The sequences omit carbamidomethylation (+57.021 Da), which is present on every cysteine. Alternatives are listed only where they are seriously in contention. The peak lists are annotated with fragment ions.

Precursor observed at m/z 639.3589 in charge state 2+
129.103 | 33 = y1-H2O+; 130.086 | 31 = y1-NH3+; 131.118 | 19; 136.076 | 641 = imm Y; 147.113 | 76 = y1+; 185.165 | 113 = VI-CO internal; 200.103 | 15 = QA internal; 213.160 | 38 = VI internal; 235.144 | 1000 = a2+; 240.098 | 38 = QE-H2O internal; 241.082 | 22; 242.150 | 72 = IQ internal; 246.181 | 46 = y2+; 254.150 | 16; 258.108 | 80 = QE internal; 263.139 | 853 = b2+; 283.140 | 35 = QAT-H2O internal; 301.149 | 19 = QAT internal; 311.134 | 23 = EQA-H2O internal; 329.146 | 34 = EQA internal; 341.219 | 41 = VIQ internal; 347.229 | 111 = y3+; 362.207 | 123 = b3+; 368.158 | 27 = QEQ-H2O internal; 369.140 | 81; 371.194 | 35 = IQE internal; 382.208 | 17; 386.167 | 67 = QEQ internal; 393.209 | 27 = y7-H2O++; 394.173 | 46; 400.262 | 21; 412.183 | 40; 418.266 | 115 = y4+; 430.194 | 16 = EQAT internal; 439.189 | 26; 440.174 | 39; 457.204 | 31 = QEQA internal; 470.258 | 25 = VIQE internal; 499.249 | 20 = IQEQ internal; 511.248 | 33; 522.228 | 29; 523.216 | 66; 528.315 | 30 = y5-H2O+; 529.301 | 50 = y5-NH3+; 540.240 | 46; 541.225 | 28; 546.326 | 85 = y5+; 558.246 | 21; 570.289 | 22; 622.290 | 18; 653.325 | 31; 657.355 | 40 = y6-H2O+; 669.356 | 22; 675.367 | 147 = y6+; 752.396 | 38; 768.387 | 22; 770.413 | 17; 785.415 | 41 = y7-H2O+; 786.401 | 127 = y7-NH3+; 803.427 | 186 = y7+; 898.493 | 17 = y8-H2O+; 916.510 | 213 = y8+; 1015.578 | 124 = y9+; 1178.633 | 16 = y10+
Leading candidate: VYVIQEQATVK [confident]
Chemical formula: C58H96N14O18 | Calculated monoisotopic mass: 1276.7027 Da | Precursor mass error: +0.4 ppm | Measured neutral mass: 1276.703 Da | Residues the ladder does not order: none

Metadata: Conditions of this sample: run type: standard. Fragmentation was done with HCD. The sample consists of synthetic peptides.